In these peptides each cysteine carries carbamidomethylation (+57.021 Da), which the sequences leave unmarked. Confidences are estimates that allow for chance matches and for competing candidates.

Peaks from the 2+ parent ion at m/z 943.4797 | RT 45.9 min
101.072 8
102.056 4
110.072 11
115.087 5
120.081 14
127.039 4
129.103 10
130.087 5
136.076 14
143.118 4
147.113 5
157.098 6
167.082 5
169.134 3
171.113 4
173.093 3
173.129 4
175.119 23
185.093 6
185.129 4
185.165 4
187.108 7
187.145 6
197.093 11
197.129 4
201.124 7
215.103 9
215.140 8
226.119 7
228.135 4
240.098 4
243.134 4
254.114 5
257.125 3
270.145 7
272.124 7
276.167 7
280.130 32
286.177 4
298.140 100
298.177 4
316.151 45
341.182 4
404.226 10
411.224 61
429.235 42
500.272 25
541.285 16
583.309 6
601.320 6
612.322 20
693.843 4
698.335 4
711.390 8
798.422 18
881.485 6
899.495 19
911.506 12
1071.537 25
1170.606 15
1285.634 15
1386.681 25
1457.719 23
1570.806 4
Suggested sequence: [+42.0106]-ATTLATDVCLSVAHQTR
Match probability: 99%
Mods: acetylation on the N-terminus
Chemical formula: C78H132N24O28S
Calculated monoisotopic mass: 1884.9364 Da
Precursor mass error: +4.5 ppm
Bonds covered: 15 of 16
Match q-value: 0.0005
Observed mass: 1884.945 Da
Order taken from the database: A1-T2
Peaks accounted for: 175.119 is y1; 276.167 is y2; 404.226 is y3; 541.285 is y4; 612.322 is y5; 711.390 is y6; 798.422 is y7; 911.506 is y8; 1071.537 is y9; 1170.606 is y10; 1285.634 is y11; 1386.681 is y12; 693.843 is y12²⁺; 1457.719 is y13; 1570.806 is y14; 215.103 is b2; 316.151 is b3; 429.235 is b4; 500.272 is b5; 601.320 is b6; 197.093 is b2-H2O; 298.140 is b3-H2O; 411.224 is b4-H2O; 583.309 is b6-H2O; 698.335 is b7-H2O; 187.108 is a2; 143.118 is int. VA-CO; 171.113 is int. VA; 173.093 is int. AT; 173.129 is int. LS-CO; 185.129 is int. LA; 187.145 is int. TL-CO; 197.129 is int. TL-H2O; 201.124 is int. LS; 215.140 is int. TL; 286.177 is int. TLA; 101.072 is immonium Q; 110.072 is immonium H

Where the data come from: Conditions of this sample: material: painting ground layer (canvas). Peptides were generated by digestion with trypsin. How were the spectra acquired? On Q Exactive HF, using HCD.